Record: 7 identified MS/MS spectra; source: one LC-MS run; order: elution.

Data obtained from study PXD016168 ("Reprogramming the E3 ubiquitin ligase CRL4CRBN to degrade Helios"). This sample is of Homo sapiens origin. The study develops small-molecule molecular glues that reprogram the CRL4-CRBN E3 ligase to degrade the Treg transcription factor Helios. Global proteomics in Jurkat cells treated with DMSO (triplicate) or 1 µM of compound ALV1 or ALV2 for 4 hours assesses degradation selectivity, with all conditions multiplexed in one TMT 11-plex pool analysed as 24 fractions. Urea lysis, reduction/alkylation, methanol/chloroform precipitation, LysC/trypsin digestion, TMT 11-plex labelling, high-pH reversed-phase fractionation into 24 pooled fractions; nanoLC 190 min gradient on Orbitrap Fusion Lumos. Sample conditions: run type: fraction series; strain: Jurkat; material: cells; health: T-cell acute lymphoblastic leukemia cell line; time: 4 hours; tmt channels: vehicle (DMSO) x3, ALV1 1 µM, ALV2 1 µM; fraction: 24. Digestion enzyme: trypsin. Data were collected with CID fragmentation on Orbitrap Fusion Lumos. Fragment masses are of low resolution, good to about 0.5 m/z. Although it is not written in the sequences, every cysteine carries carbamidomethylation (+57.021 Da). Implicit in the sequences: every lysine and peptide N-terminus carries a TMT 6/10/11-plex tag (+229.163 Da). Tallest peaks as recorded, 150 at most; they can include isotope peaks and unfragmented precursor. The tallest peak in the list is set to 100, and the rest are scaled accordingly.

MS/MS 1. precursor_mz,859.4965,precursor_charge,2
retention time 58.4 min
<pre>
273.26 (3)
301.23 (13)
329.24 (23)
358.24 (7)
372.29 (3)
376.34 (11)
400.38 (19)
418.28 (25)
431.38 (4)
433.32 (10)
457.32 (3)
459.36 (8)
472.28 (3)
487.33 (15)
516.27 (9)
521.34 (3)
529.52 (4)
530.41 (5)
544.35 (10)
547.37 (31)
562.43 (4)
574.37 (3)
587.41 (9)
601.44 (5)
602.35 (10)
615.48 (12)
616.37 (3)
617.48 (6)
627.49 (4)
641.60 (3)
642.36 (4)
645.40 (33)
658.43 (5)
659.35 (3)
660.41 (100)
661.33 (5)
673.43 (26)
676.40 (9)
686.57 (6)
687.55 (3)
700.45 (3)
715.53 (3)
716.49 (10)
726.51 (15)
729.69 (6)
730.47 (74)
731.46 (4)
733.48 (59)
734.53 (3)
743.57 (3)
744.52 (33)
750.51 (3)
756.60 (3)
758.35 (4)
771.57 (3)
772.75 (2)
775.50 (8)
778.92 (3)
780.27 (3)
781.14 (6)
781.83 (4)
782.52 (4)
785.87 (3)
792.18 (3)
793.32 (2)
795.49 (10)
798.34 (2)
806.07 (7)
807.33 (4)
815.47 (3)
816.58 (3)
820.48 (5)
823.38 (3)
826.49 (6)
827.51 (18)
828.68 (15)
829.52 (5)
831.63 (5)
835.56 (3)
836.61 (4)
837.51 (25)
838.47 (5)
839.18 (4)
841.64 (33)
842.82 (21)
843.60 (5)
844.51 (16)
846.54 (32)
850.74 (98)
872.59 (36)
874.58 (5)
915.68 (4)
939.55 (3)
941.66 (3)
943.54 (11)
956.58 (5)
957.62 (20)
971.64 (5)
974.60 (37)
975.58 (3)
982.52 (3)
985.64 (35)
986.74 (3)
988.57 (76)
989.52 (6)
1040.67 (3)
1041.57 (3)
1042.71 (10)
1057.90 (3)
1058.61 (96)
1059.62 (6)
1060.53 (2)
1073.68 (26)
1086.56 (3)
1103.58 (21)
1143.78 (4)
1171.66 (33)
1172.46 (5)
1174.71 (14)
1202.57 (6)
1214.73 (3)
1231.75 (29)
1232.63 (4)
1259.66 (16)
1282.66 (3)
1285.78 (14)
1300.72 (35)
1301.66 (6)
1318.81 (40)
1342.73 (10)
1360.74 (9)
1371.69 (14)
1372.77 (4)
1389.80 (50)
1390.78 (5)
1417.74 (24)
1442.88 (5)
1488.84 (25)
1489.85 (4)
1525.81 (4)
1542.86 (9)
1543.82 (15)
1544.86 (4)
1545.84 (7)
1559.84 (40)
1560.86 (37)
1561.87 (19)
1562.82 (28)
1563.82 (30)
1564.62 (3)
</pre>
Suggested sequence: VASGTVQLGENGK
Chance of being right: 0.99
Taxon: Homo sapiens | Precursor neutral mass: 1716.978 Da | Specificity: one end was not made by the enzyme
Labelled peaks:
- a1, 301.23
- b1, 329.24
- a2, 372.29
- y1, 376.34
- b2, 400.38
- y2, 433.32
- a3, 459.36
- b3, 487.33
- y3-NH3, 530.41
- b4, 544.35
- y3, 547.37
- a5, 617.48
- b5-H2O, 627.49
- b5, 645.40
- y4-H2O, 658.43
- y4, 676.40
- y5-H2O, 715.53
- a6 or y5-NH3, 716.49
- b6-H2O, 726.51
- y5, 733.48
- y5 iso1, 734.53
- b6, 744.52
- y6, 846.54
- prec-H2O 2+, 850.74
- b7, 872.59
- y7-H2O, 956.58
- y7-NH3 or a8, 957.62
- y7, 974.60
- y7 iso1, 975.58
- b8, 985.64
- b8 iso1, 986.74
- b9, 1042.71
- y8, 1073.68
- b10, 1171.66
- y9, 1174.71
- y10-NH3, 1214.73
- y10, 1231.75
- y10 iso1, 1232.63
- b11, 1285.78
- y11, 1318.81
- b12, 1342.73
- y12, 1389.80
- y12 iso1, 1390.78

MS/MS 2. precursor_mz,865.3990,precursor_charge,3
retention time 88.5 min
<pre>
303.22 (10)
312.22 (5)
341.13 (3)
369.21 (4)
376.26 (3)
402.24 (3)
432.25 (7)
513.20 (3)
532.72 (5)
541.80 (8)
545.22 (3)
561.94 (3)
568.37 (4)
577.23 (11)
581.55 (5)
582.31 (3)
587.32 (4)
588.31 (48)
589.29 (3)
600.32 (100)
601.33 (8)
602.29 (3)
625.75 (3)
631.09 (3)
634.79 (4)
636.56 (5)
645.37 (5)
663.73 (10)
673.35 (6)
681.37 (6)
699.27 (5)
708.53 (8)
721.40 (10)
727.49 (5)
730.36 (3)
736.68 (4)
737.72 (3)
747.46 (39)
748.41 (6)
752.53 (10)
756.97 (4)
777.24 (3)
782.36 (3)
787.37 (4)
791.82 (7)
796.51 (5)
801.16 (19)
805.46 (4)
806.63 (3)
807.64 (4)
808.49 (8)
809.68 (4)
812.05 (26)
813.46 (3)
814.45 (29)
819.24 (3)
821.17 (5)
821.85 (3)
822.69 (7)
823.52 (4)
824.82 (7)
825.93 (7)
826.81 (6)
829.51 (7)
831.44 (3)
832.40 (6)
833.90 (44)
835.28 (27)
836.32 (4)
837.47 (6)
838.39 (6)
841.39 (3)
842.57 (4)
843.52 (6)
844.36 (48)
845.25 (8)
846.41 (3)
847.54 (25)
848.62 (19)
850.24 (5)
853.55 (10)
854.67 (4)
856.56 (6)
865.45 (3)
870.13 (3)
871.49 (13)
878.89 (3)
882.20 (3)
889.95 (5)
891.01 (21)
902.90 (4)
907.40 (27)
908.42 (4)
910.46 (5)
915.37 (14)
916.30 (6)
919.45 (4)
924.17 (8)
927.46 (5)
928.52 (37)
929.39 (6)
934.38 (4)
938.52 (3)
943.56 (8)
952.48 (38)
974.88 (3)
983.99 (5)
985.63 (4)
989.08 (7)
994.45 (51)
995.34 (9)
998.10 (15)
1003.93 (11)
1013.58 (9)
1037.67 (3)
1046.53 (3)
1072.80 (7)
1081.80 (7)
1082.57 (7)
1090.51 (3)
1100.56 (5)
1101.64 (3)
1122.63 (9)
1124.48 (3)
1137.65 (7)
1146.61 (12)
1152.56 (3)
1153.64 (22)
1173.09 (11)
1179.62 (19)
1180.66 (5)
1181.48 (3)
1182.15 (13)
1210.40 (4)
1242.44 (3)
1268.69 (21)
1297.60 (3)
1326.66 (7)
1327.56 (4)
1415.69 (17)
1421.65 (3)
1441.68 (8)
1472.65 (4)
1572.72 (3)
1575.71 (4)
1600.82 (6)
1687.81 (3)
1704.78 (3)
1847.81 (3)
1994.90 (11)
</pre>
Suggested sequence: TAGQ(+0.98)PEGGPGADFGQSCFPAEAGR
Chance of being right: 0.95
Taxon: Homo sapiens | Precursor neutral mass: 2593.175 Da
Labelled peaks:
- y3, 303.22
- b2, 402.24
- y4, 432.25
- b10 2+, 541.80
- b4, 588.31
- b4 iso1, 589.29
- y6, 600.32
- y6 iso1, 601.33
- y12 2+, 663.73
- y13 2+, 721.40
- y7-NH3, 730.36
- y7, 747.46
- y7 iso1, 748.41
- y14 2+, 756.97
- b15 2+, 801.16
- b6, 814.45
- y16 2+, 833.90
- b16 2+, 844.36
- y17-H2O 2+ or b7-H2O, 853.55
- b7, 871.49
- y18 2+, 891.01
- y8, 907.40
- y8 iso1, 908.42
- b8-H2O, 910.46
- b17-H2O 2+, 915.37
- b8, 928.52
- b8 iso1, 929.39
- y9, 994.45
- y9 iso1, 995.34
- b18 2+, 998.10
- y20 2+, 1003.93
- b19 2+, 1046.53
- b10, 1082.57
- y10, 1122.63
- b21 2+, 1146.61
- b11, 1153.64
- b22-H2O 2+, 1173.09
- y11, 1179.62
- y11 iso1, 1180.66
- b22 2+, 1182.15
- b12, 1268.69
- y12, 1326.66
- y12 iso1, 1327.56
- b13, 1415.69
- y13, 1441.68
- b14, 1472.65
- b15, 1600.82
- b16, 1687.81
- b17, 1847.81
- b18, 1994.90

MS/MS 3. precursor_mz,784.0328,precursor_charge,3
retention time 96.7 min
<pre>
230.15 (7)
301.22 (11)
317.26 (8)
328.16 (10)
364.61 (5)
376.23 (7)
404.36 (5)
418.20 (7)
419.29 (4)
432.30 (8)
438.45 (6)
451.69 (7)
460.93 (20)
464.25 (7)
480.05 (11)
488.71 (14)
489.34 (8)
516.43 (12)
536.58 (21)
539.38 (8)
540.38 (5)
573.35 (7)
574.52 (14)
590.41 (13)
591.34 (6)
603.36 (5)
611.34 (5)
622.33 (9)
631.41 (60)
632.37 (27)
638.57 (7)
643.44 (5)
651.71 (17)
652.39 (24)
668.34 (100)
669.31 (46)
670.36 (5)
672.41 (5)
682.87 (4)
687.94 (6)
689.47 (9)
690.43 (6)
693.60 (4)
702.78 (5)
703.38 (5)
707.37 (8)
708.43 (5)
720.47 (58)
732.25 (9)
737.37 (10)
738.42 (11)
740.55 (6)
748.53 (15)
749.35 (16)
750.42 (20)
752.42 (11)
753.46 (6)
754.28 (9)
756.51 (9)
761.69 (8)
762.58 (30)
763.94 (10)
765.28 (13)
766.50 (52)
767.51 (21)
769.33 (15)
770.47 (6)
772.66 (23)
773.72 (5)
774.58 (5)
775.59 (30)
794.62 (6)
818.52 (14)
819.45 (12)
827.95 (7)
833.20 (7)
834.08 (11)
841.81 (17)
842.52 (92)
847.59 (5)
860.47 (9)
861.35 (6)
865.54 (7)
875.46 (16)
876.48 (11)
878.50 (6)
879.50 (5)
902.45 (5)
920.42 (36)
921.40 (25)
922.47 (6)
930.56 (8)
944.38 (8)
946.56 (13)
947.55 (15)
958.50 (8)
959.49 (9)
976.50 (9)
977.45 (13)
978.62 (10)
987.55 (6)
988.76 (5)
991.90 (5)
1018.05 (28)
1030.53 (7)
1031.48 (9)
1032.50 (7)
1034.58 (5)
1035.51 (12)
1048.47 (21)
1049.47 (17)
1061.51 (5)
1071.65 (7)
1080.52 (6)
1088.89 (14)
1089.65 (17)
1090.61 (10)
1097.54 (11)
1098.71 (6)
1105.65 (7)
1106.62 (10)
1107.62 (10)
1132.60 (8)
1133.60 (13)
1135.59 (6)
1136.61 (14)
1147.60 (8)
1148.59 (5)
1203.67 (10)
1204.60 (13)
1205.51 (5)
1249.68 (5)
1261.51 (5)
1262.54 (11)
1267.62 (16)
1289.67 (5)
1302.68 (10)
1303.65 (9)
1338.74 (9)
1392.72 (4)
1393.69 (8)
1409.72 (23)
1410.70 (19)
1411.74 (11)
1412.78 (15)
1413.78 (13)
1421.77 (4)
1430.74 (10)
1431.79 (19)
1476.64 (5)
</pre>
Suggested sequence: SPGCPFTLNVQHN(+0.98)GFCER
Chance of being right: 0.95
Taxon: Homo sapiens | Precursor neutral mass: 2349.077 Da
Labelled peaks:
- b1, 317.26
- y7 2+, 460.93
- y3, 464.25
- y9 2+, 574.52
- a4, 603.36
- y4, 611.34
- y10 2+ or b4, 631.41
- y5, 668.34
- y5 iso1, 669.31
- y11 2+, 687.94
- y12 2+, 738.42
- b12-H2O 2+, 775.59
- y14 2+, 860.47
- b6, 875.46
- b6 iso1, 876.48
- y7-H2O, 902.45
- y7, 920.42
- y7 iso1, 921.40
- b7-H2O, 958.50
- b7, 976.50
- y8-H2O, 1030.53
- y8-NH3, 1031.48
- y8-NH3 iso1, 1032.50
- y8, 1048.47
- y8 iso1, 1049.47
- b8-H2O, 1071.65
- b8, 1089.65
- b8 iso1, 1090.61
- y9, 1147.60
- y9 iso1, 1148.59
- b9, 1203.67
- y10, 1261.51
- b10, 1302.68
- b10 iso1, 1303.65
- b11-H2O, 1412.78
- b11-H2O iso1, 1413.78
- b11, 1430.74

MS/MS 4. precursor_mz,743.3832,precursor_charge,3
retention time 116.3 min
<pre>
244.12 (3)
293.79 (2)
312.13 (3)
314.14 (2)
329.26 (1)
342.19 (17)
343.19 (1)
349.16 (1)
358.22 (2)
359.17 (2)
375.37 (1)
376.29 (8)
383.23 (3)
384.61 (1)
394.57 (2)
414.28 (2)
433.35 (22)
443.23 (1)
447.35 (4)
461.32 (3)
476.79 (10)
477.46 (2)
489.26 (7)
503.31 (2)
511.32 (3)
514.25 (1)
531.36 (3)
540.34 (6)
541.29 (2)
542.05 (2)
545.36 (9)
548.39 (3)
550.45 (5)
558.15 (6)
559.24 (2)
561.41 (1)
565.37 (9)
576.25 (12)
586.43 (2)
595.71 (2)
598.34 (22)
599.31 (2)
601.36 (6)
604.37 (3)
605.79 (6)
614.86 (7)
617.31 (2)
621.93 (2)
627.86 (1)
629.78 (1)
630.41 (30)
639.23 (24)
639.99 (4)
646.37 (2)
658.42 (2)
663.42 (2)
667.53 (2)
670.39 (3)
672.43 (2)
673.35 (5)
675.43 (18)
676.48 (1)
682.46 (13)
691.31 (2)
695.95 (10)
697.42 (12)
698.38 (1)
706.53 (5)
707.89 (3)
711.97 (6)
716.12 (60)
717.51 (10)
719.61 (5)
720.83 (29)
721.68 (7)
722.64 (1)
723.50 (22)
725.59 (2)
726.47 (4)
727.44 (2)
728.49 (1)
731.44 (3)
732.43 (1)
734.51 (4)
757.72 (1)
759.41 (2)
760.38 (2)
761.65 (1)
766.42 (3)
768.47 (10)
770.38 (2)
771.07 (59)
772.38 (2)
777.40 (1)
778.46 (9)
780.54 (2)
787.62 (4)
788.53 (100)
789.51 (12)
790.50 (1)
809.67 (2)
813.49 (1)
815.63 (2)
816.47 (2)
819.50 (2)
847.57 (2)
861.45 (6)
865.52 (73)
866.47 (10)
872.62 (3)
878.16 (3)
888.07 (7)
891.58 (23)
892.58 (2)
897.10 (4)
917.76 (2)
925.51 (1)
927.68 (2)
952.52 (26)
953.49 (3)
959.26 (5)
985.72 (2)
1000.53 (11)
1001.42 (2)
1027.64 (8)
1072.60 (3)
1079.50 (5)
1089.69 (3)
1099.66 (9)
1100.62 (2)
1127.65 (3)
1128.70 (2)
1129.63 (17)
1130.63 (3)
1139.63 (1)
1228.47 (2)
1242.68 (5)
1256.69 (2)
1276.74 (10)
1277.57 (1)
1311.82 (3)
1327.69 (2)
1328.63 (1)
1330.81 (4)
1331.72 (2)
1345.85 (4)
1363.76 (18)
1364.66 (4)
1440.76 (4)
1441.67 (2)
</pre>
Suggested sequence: CLTALPDEFSPAVSQAHR
Chance of being right: 0.99
Taxon: Homo sapiens | Precursor neutral mass: 2227.128 Da | Specificity: one end was not made by the enzyme
Labelled peaks:
- y2, 312.13
- y3, 383.23
- y8 2+, 433.35
- y9 2+, 476.79
- y4, 511.32
- y10 2+, 550.45
- b8 2+, 565.37
- y16 3+ or a3, 576.25
- y5, 598.34
- y5 iso1, 599.31
- b3, 604.37
- y11 2+, 614.86
- b9 2+, 639.23
- y12 2+, 672.43
- b4, 675.43
- b4 iso1, 676.48
- b10 2+, 682.46
- y6, 697.42
- y6 iso1, 698.38
- y13 2+, 720.83
- b12 2+, 766.42
- y7, 768.47
- b5, 788.53
- b5 iso1, 789.51
- y8, 865.52
- y8 iso1, 866.47
- y9, 952.52
- y9 iso1, 953.49
- b7, 1000.53
- b7 iso1, 1001.42
- b17 2+, 1027.64
- y10, 1099.66
- y10 iso1, 1100.62
- b8, 1129.63
- b8 iso1, 1130.63
- b9, 1276.74
- b9 iso1, 1277.57
- b10, 1363.76
- b10 iso1, 1364.66
- y13, 1440.76
- y13 iso1, 1441.67

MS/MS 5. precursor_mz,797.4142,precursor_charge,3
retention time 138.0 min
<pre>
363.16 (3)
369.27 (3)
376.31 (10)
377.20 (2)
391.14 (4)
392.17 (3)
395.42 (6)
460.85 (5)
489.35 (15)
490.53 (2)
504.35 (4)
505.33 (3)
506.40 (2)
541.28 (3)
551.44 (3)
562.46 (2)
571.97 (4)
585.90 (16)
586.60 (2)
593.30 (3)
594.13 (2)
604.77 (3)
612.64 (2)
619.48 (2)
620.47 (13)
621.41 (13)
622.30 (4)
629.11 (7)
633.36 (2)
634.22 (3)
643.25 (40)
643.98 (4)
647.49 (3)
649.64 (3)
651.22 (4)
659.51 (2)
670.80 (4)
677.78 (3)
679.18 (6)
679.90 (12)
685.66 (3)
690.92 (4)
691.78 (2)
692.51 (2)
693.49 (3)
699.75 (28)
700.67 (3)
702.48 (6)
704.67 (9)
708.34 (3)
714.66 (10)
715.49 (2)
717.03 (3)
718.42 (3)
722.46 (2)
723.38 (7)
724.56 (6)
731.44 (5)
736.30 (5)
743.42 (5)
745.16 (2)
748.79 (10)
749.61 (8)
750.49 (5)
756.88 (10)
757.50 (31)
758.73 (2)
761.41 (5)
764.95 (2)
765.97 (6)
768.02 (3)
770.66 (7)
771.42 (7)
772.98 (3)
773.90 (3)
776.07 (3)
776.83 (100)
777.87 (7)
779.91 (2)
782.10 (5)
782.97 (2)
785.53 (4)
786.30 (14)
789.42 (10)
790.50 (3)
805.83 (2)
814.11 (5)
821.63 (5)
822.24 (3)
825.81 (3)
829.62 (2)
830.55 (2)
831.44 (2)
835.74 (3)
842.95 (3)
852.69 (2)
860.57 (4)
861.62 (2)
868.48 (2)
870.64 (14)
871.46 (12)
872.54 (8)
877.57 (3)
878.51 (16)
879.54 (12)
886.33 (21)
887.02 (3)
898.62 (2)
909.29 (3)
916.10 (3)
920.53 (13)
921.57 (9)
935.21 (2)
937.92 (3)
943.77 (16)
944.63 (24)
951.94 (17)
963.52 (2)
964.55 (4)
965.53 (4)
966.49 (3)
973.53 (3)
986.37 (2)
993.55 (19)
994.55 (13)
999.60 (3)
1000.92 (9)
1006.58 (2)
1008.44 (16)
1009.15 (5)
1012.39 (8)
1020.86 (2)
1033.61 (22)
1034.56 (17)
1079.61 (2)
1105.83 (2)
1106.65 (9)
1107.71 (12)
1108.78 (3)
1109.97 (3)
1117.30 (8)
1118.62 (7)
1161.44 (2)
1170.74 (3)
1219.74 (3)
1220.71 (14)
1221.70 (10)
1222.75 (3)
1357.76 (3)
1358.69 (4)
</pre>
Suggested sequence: YNNPAMLHNIDQ(+0.98)EMLK
Chance of being right: 0.90
Runners-up: YNNPAMLHN(+0.98)IDQEMLK (0.05)
Taxon: Homo sapiens | Precursor neutral mass: 2389.221 Da
Labelled peaks for the leading candidate:
- y1, 376.31
- y1 iso1, 377.20
- y2 or b2-H2O, 489.35
- b8 2+, 585.90
- y3, 620.47
- b3, 621.41
- b3 iso1, 622.30
- b9 2+, 643.25
- b10 2+, 699.75
- b4, 718.42
- b11 2+, 756.88
- b5, 789.42
- b5 iso1, 790.50
- y5-H2O, 860.57
- y5-H2O iso1, 861.62
- y5, 878.51
- b13 2+, 886.33
- b6, 920.53
- b6 iso1, 921.57
- b14 2+, 951.94
- y6, 993.55
- y6 iso1, 994.55
- b15 2+, 1008.44
- b7, 1033.61
- b7 iso1, 1034.56
- y7, 1106.65
- b8, 1170.74
- y8, 1220.71
- y8 iso1, 1221.70
- y9, 1357.76

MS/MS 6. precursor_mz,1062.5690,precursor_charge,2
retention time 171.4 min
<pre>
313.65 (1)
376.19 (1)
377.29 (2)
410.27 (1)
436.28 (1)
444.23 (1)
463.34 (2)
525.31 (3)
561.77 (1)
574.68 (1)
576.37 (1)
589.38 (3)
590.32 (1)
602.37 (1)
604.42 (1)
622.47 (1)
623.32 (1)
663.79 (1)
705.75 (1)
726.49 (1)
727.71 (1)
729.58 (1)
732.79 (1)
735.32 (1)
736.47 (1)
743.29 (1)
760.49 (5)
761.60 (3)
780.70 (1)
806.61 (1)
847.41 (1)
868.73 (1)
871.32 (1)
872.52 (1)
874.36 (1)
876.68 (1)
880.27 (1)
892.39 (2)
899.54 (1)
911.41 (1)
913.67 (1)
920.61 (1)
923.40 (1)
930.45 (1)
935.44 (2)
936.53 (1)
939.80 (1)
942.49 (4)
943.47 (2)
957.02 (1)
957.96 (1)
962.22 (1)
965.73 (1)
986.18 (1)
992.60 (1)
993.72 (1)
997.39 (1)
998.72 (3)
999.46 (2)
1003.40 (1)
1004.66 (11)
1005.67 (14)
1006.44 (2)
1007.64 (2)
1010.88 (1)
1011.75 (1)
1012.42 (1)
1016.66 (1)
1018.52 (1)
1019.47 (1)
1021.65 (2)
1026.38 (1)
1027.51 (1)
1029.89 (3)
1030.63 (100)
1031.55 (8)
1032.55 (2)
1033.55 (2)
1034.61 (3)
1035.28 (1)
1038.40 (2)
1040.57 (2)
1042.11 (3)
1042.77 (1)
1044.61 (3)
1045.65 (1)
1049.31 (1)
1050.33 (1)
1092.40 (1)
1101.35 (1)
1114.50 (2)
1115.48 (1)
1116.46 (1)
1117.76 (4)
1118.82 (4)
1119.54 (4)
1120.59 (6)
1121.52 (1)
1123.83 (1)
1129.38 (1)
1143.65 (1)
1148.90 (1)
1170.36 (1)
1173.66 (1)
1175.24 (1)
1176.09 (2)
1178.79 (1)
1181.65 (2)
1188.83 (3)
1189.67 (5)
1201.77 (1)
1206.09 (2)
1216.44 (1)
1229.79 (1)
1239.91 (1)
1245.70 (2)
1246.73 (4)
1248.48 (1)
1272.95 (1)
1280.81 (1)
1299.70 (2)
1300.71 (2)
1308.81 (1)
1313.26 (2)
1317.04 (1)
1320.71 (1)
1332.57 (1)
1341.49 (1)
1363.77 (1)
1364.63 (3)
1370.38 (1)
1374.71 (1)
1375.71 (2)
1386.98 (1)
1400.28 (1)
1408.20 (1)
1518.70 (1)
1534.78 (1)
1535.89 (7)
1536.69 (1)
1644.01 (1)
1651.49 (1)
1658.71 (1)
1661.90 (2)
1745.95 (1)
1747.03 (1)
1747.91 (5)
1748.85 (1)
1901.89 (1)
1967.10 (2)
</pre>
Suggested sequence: M(+15.99)PDCSVALPFPSISK as its M+1 isotope
Chance of being right: 0.85
Runners-up: something else (0.15)
Taxon: Homo sapiens | Precursor neutral mass: 2123.123 Da (M+1 peak)
Labelled peaks:
- y2, 463.34
- b3, 589.38
- b3 iso1, 590.32
- y5, 760.49
- y5 iso1, 761.60
- b6, 935.44
- b6 iso1, 936.53
- y7, 1004.66
- y8, 1117.76
- b8, 1119.54
- y9, 1188.83
- b14, 1747.91
- b14 iso1, 1748.85

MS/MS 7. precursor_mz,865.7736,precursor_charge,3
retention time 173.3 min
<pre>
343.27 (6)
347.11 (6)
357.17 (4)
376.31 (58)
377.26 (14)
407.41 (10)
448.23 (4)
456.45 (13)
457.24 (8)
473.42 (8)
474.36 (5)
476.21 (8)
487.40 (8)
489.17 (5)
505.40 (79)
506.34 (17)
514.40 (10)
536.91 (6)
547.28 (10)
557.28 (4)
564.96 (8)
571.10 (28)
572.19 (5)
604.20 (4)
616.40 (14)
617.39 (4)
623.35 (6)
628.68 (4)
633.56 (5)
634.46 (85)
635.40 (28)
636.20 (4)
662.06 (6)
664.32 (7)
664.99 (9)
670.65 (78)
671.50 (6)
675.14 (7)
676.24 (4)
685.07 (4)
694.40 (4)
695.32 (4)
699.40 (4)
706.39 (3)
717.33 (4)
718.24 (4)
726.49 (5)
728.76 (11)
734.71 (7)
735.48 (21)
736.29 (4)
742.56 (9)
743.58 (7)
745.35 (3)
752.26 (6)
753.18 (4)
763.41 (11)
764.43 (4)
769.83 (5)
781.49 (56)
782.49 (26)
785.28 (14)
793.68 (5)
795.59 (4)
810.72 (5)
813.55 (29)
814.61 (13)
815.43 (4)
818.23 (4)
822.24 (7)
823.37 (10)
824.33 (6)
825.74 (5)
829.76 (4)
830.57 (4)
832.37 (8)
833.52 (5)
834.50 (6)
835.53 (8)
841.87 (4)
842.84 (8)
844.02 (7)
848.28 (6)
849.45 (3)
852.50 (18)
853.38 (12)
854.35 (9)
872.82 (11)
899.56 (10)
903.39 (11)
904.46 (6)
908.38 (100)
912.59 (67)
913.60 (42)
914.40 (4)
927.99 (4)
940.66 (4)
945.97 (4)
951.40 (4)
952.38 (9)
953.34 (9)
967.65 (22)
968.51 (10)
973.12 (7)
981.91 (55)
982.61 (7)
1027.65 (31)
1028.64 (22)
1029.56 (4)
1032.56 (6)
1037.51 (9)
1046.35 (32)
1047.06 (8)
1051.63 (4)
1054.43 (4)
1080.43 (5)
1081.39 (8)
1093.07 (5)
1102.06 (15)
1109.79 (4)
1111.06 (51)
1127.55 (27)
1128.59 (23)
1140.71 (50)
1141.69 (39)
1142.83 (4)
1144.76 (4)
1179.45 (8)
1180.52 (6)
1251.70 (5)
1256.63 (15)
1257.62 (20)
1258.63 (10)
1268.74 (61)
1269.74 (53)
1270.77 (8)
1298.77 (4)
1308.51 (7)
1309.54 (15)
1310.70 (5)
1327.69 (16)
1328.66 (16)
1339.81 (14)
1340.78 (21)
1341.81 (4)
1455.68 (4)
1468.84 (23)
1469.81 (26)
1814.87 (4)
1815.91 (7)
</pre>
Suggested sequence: ILDGNAVDLQAECDAFEEK
Chance of being right: 0.99
Taxon: Homo sapiens | Precursor neutral mass: 2594.299 Da | Specificity: one end was not made by the enzyme
Labelled peaks:
- b1, 343.27
- y1, 376.31
- y1 iso1, 377.26
- b6 2+, 407.41
- b2, 456.45
- y2-H2O, 487.40
- y2, 505.40
- y2 iso1, 506.34
- b8 2+, 514.40
- b9 2+, 571.10
- y3-H2O, 616.40
- y3, 634.46
- y3 iso1, 635.40
- y9 2+, 664.32
- b11 2+, 670.65
- y10 2+, 728.76
- b5, 742.56
- y4-H2O, 763.41
- y4, 781.49
- y4 iso1, 782.49
- y11 2+, 785.28
- b6, 813.55
- b6 iso1, 814.61
- y5-H2O, 834.50
- y5-NH3, 835.53
- y5, 852.50
- y5 iso1, 853.38
- b14 2+, 872.82
- b15 2+, 908.38
- b7, 912.59
- b7 iso1, 913.60
- y6, 967.65
- y6 iso1, 968.51
- b16 2+, 981.91
- b8, 1027.65
- b8 iso1, 1028.64
- b17 2+, 1046.35
- y7, 1127.55
- y7 iso1, 1128.59
- b9, 1140.71
- b9 iso1, 1141.69
- y8, 1256.63
- b10, 1268.74
- b10 iso1, 1269.74
- y9, 1327.69
- y9 iso1, 1328.66
- b11, 1339.81
- y10, 1455.68
- b12, 1468.84
- b15, 1814.87